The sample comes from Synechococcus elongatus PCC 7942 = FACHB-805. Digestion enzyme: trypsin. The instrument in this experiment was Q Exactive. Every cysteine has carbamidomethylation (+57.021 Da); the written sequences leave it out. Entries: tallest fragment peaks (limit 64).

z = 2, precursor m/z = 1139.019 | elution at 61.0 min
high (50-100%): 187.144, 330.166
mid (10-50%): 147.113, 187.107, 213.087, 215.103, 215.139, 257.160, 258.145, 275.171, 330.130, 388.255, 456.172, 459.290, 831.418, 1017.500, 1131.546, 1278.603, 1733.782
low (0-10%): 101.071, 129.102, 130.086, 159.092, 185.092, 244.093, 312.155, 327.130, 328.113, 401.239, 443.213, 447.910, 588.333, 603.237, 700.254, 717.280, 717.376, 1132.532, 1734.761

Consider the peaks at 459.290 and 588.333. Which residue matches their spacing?
The gap is 129.043, which matches glutamate (E), residue mass 129.043.

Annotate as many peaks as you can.
101.071 → imm Q
129.102 → y1-H2O
130.086 → y1-NH3
147.113 → y1
159.092 → imm W
185.092 → internal DP-CO
187.107 → internal DV-CO
187.144 → a2
213.087 → internal DP
215.103 → internal DV
215.139 → b2
244.093 → internal NE
257.160 → y2-H2O
258.145 → y2-NH3
275.171 → y2
312.155 → b3-H2O
327.130 → internal PDN
328.113 → internal DPD
330.130 → internal DVD
330.166 → b3
388.255 → y3
443.213 → internal LDVD
456.172 → internal PDNE
459.290 → y4
588.333 → y5
603.237 → internal PDNEF
717.280 → internal PDNEFN
717.376 → y6
831.418 → y7
1017.500 → y8
1131.546 → y9
1278.603 → y10
1733.782 → y14

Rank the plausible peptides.
TLDVDPDNEFNWNEEALQK (0.99)

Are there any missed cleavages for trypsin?
Missed sites: 0.

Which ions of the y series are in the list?
y1, y2, y3, y4, y5, y6, y7, y8, y9, y10 and y14.

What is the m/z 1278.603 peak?
What appears at m/z 1278.603 is y10, namely the last 10 residues (FNWNEEALQK), charge 1+.